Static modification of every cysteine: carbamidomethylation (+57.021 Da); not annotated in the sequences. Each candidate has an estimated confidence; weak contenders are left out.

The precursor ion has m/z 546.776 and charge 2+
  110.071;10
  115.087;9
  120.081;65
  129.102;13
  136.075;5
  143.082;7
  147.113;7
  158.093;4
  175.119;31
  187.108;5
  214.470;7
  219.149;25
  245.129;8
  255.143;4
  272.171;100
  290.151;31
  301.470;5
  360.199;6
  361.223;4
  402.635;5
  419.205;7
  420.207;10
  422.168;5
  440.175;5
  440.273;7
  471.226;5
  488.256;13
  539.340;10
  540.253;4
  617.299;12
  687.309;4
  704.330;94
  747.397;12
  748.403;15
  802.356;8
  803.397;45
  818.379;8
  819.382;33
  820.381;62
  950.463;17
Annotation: a2 at 115.087, immonium F at 120.081, b2 at 143.082, y1-NH3 at 158.093, y1 at 175.119, internal-VS at 187.108, b3 at 290.151, y3 at 360.199, y4-NH3 at 471.226, y4 at 488.256, y5 at 617.299, y6-NH3 at 687.309, y6 at 704.330, y7 at 803.397, y8 at 950.463
Best candidate: AAFVSEQGQR
Posterior probability: 99%
Monoisotopic mass: 1091.5360 Da
Matched intensity: 48%
Bonds covered: 7 of 9
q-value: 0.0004
Neutral mass: 1091.537 Da
Order taken from the database: G8-Q9

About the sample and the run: The sample is from Sus scrofa domesticus. The proteins underwent trypsin digestion. The spectra come from Q Exactive HF, and fragmentation was by HCD.